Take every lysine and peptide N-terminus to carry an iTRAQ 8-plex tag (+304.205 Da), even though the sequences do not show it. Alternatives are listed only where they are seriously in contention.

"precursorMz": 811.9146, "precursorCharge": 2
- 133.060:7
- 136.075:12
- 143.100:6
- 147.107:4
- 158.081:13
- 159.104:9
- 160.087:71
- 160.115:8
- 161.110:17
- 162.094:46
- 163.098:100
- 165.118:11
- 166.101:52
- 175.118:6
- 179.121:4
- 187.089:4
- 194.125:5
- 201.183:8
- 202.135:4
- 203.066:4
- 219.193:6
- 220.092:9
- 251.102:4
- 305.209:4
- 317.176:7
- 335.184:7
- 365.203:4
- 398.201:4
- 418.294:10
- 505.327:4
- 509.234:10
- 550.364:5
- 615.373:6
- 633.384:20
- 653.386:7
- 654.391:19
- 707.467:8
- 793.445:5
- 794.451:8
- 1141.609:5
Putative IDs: {"LSQPPEGQVYSN": "probable, 90%"}
Modifications: only the fixed ones | Elemental formula: C64[13C]7H111N18[15N]O24 | Calculated mass: 1621.8255 Da | Share of listed intensity explained: 15% | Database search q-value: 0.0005 | Measured neutral mass: 1621.815 Da | Order not shown by the fragments: P4-Q8, V9-Y10
Fragment annotation:
- 133.060:7 [y1+]
- 136.075:12 [imm(Y)]
- 143.100:6 [n/a]
- 147.107:4 [n/a]
- 158.081:13 [n/a]
- 159.104:9 [n/a]
- 160.087:71 [n/a]
- 160.115:8 [n/a]
- 161.110:17 [n/a]
- 162.094:46 [n/a]
- 163.098:100 [n/a]
- 165.118:11 [n/a]
- 166.101:52 [n/a]
- 175.118:6 [n/a]
- 179.121:4 [n/a]
- 187.089:4 [n/a]
- 194.125:5 [n/a]
- 201.183:8 [n/a]
- 202.135:4 [n/a]
- 203.066:4 [y2-NH3+]
- 219.193:6 [n/a]
- 220.092:9 [y2+]
- 251.102:4 [n/a]
- 305.209:4 [cleaved tag]
- 317.176:7 [n/a]
- 335.184:7 [n/a]
- 365.203:4 [n/a]
- 398.201:4 [n/a]
- 418.294:10 [b1+]
- 505.327:4 [b2+]
- 509.234:10 [n/a]
- 550.364:5 [n/a]
- 615.373:6 [b3-H2O+]
- 633.384:20 [b3+]
- 653.386:7 [n/a]
- 654.391:19 [n/a]
- 707.467:8 [n/a]
- 793.445:5 [n/a]
- 794.451:8 [n/a]
- 1141.609:5 [b8+]

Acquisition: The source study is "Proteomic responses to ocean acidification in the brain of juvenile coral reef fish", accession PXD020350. The sample originates from Acanthochromis polyacanthus. Conditions of this sample: material: whole brain; time: juvenile, 5 weeks old; extract: protein, tryptic peptides, SCX fractionated; mixed channels: control and elevated CO2 (short-term, long-term, inter-generational) for sensitive and tolerant parental phenotypes. Protease for the digest: trypsin. These spectra were measured on Q Exactive HF.